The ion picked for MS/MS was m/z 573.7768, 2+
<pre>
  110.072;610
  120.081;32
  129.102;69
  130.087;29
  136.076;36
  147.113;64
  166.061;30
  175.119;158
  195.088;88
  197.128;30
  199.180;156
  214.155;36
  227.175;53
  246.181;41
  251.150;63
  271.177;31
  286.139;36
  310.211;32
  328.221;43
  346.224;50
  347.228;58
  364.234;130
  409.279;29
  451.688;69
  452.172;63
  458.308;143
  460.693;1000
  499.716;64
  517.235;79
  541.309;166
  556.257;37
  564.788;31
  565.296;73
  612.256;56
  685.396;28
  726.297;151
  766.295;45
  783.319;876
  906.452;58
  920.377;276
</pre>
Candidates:
* LLHGNC[Carbamidomethyl]YNR (firm, 99%)
PTMs: carbamidomethylation on C6; Calculated mass: 1145.5400 Da; Mass error: -0.8 ppm; Backbone bonds with an ion: 6 of 8; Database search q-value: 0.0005; Neutral mass: 1145.539 Da; Specificity: one end was not made by the enzyme; Stretches of unproven order: C6-N8
Peaks accounted for: 175.119 y(1), 612.256 y(4), 726.297 y(5), 783.319 y(6), 920.377 y(7), 460.693 y(7)²⁺, 517.235 y(8)²⁺, 227.175 b(2), 364.234 b(3), 766.295 y(6)-NH3, 346.224 b(3)-H2O, 199.180 a(2), 195.088 int HG, 251.150 int LH, 110.072 imm(H), 136.076 imm(Y)

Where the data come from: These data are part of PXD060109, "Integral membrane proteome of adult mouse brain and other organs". Taxon: Mus musculus. The sample: genotype: wild type; material: heart; extract: integral membrane fraction (carbonate-extracted); time: adult. The proteins were cleaved with trypsin.